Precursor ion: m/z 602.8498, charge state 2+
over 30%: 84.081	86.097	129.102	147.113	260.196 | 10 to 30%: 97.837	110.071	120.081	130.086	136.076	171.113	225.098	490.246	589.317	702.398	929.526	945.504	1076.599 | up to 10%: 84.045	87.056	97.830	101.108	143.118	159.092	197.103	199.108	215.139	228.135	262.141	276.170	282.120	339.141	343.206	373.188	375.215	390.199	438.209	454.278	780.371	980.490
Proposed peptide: KFNLLVDDLK - 99%
Modifications: none
Formula: C56H93N13O16
Calculated mass: 1203.6863 Da
Mass error: -1.1 ppm
Cleavages seen: 7 of 9
Stretches of unproven order: N3-L4
Ion assignments:
  147.113 y1
  260.196 y2
  490.246 y4
  589.317 y5
  702.398 y6
  929.526 y8
  1076.599 y9
  276.170 b2
  945.504 b8
  129.102 y1-H2O
  130.086 y1-NH3
  373.188 b3-NH3
  101.108 a1
  228.135 internal-NL
  84.081 imm. K-NH3
  86.097 imm. L/I
  87.056 imm. N
  120.081 imm. F

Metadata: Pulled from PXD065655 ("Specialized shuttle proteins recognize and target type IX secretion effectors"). Origin (species): Flavobacterium johnsoniae. Sample details: strain: CJ1827 (streptomycin-resistant derivative of ATCC 17061); material: cell lysate; medium: Casitone Yeast Extract (CYE); extract: anti-GFP co-immunoprecipitation after DSSO cross-linking. The enzyme used for digestion was trypsin. Instrument: Q Exactive Plus. The software merged each recognised isotope cluster into one peak at charge 1.